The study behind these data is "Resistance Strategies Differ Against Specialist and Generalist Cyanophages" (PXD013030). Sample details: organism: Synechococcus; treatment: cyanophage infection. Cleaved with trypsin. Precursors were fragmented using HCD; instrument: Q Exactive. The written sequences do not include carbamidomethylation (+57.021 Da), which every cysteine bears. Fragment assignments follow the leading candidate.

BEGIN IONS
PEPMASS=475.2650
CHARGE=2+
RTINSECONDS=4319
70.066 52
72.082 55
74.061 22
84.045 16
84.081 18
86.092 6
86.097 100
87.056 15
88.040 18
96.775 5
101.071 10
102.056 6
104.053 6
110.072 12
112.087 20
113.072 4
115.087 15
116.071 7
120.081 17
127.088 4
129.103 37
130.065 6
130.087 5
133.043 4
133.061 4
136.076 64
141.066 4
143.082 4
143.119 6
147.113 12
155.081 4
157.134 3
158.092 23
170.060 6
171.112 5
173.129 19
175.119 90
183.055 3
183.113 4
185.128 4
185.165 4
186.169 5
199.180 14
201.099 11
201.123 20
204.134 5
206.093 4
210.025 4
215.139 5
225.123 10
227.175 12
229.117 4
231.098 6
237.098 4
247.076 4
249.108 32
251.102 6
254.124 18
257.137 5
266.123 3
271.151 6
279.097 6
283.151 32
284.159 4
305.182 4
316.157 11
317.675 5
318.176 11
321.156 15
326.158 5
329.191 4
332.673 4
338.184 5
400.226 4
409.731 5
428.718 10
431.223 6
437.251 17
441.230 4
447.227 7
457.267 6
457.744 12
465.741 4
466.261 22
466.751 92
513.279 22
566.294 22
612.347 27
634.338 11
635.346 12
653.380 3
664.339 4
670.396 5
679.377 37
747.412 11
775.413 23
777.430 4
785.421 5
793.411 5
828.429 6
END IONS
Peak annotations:
| m/z | ion |
|---|---|
| 86.097 | imm L/I |
| 466.751 | precursor-NH3++ |
| 175.119 | y_1 |
| 136.076 | imm Y |
| 72.082 | imm V |
| 679.377 | y_5 |
| 612.347 | b_5 |
| 158.092 | y_1-NH3 |
| 775.413 | b_6 |
| 466.261 | precursor-H2O++ |
| 513.279 | b_4 |
| 566.294 | y_4 |
| 112.087 | imm R-NH3 |
| 201.123 | internal EV-CO |
| 254.124 | b_2-NH3 |
| 437.251 | y_3 |
| 84.045 | imm E-H2O |
| 321.156 | y_2-NH3 |
| 87.056 | a_1 |
| 747.412 | a_6 |
| 271.151 | b_2 |
| 102.056 | imm E |
| 409.731 | y_6-NH3++ |
| 338.184 | y_2 |
| 229.117 | internal EV |
Sequences that fit:
1. NRLEVYR (prob. 0.95)
Chemical formula: C41H68N14O12
Precursor error: +1.4 ppm
Explained intensity: 53%
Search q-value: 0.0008
Precursor neutral mass: 948.515 Da
Order not shown by the fragments: N1-R2